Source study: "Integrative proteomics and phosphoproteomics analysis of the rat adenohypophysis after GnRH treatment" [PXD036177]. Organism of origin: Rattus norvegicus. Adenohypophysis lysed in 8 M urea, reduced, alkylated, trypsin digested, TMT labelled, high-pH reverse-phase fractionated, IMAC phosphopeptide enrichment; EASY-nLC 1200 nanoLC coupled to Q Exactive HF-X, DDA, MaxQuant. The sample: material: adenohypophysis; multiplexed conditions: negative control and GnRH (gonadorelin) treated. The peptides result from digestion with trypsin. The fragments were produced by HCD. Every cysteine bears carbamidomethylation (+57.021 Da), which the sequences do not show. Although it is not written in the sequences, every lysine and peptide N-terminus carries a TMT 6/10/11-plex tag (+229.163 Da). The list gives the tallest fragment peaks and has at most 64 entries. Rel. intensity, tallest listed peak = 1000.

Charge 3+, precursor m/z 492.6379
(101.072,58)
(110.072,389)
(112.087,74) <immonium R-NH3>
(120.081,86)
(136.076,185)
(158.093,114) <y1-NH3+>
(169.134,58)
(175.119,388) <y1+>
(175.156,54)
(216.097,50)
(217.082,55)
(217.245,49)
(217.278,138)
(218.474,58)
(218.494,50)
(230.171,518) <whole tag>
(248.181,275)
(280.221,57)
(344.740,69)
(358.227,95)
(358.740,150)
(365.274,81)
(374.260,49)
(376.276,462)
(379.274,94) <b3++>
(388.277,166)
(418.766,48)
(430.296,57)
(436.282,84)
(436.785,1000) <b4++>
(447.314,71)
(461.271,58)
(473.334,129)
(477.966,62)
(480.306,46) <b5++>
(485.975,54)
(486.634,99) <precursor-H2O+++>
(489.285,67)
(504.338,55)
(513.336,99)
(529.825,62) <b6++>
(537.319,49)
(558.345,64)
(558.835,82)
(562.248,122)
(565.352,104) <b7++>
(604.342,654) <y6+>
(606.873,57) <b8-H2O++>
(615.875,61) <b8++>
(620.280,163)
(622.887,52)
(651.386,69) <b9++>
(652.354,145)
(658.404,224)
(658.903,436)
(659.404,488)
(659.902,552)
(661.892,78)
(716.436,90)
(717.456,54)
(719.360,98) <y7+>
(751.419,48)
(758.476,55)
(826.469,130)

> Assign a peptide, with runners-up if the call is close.
KGLN(deam)SVATAR
Confidence in the match: very high, 99%
Also possible: none

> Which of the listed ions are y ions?
y1, y6 and y7.

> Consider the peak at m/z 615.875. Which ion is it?
The ion b8++ gives the peak at m/z 615.875; it corresponds to the first 8 residues (KGLNSVAT), charge 2+.